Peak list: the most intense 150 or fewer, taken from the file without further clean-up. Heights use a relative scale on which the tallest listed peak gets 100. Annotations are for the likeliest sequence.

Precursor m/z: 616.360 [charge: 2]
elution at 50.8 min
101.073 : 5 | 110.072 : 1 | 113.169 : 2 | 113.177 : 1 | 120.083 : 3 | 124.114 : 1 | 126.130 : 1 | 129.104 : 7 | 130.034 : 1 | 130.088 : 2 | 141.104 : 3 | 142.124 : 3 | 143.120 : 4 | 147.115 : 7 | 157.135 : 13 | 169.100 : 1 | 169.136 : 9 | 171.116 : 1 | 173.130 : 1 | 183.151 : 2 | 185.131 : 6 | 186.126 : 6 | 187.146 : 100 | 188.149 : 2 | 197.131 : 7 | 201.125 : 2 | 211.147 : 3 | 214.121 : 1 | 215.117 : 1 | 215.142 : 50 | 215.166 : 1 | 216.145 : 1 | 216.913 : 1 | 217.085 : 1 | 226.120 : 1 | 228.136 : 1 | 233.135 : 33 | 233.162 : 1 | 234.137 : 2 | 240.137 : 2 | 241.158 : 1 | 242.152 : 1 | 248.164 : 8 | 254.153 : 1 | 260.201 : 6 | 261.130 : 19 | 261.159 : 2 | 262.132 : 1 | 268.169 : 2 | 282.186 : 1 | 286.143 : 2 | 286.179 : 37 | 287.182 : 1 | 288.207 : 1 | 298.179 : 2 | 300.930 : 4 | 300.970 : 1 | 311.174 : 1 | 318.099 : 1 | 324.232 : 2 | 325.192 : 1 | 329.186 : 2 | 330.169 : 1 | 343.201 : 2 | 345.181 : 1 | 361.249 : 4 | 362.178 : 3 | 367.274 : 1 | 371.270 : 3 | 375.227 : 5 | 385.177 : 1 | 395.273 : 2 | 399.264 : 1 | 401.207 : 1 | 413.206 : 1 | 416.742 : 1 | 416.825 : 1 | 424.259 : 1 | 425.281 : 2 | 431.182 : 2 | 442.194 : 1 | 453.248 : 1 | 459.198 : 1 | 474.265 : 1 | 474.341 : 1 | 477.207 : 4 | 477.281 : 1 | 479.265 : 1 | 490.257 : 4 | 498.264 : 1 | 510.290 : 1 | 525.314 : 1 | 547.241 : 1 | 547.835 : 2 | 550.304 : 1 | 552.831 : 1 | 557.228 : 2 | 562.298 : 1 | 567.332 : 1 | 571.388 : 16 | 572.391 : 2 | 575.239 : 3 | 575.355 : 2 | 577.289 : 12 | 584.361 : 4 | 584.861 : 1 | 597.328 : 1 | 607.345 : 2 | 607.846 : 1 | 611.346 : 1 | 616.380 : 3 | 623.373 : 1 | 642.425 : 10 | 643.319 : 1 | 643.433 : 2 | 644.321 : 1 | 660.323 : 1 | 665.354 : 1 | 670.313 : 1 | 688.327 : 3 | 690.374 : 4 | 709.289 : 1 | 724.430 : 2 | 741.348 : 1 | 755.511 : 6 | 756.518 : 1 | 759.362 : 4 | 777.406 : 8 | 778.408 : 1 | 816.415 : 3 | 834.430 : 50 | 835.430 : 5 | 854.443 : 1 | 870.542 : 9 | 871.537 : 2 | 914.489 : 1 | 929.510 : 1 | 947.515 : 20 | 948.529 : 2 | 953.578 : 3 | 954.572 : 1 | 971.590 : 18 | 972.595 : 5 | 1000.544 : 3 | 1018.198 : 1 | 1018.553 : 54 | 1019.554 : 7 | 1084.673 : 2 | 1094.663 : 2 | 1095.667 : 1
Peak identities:
- 147.12: y_1
- 248.16: y_2
- 361.25: y_3
- 571.39: y_5
- 642.43: y_6
- 755.51: y_7
- 870.54: y_8
- 971.59: y_9
- 1084.67: y_10
- 261.13: b_2
- 362.18: b_3
- 477.21: b_4
- 129.10: y_1-H2O
- 130.09: y_1-NH3
- 953.58: y_9-H2O
- 197.13: b_2-CH4SO
- 298.18: b_3-CH4SO
- 413.21: b_4-CH4SO
- 459.20: b_4-H2O
- 597.33: b_6-CH4SO
- 643.32: b_6-H2O
- 233.14: a_2
- 584.36: parent-CH4SO^2+
- 282.19: IAP internal
- 324.23: PII internal
- 330.17: LTD internal
- 395.27: IAPI internal
- 401.21: TDIA internal
- 425.28: PIIT internal
- 234.14: a_2 M+1
- 262.13: b_2 M+1
- 572.39: y_5 M+1
- 584.86: parent-CH4SO^2+ M+1
- 643.43: y_6 M+1
- 644.32: b_6-H2O M+1
- 756.52: y_7 M+1
- 871.54: y_8 M+1
- 972.60: y_9 M+1
Best hit: M(ox)LTDIAPIITK 99%
Formula: C55H98N12O17S
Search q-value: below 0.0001
From protein: 2-dehydropantoate 2-reductase (C122C_0393, A0ABM9V1S5)
Residues: 85-95
Taxon: Leuconostoc gasicomitatum
Stretches of unproven order: P7-I8
Probably mixed in: TIAIGSISDDLK/2 at m/z 616.85, with b_2 215.14, y_2 260.20, b_3 286.18, y_3 375.23, b_4 399.26, y_4 490.26, y_5 577.29, y_6 690.37, y_7 777.41, y_8 834.43, y_9 947.52, y_10 1018.55

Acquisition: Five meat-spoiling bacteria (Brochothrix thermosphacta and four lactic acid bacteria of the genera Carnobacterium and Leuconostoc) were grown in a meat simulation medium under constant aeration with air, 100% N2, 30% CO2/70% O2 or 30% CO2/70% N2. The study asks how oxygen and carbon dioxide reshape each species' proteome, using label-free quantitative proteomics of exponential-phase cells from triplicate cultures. Protein cleavage by trypsin. The measurements used Q Exactive HF-X as the mass spectrometer and HCD for fragmentation.